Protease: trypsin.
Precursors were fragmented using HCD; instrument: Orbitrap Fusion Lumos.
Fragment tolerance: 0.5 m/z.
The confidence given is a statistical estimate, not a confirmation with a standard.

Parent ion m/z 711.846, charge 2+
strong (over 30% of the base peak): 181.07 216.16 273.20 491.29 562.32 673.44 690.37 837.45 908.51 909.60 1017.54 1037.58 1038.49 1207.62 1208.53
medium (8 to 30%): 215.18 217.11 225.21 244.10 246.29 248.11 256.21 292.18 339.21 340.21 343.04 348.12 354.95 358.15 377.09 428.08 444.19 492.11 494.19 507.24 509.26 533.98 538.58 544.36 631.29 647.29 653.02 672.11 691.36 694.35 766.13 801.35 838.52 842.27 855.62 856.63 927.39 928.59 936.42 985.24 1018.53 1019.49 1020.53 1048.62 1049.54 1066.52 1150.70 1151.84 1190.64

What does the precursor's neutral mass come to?
The value is 1421.677 Da, the product of (m/z − 1.00728) and 2.

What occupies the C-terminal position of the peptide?
Lysine, i.e. K.

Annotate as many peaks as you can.
y2 (248.11), y4 (491.29), y5 (562.32), y6 (690.37), y7 (837.45), y8 (908.51), y9 (1037.58), y10 (1150.70), y11 (1207.62), b2 (216.16), b3 (273.20), y5-H2O (544.36), y9-H2O (1019.49), y9-NH3 (1020.53), y11-NH3 (1190.64), b3-NH3 (256.21), y6 M+1 (691.36), y7 M+1 (838.52), y8 M+1 (909.60), y9 M+1 (1038.49), y11 M+1 (1208.53)

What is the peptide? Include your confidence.
SQGIEAFQANETK, high

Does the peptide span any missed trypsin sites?
There are none.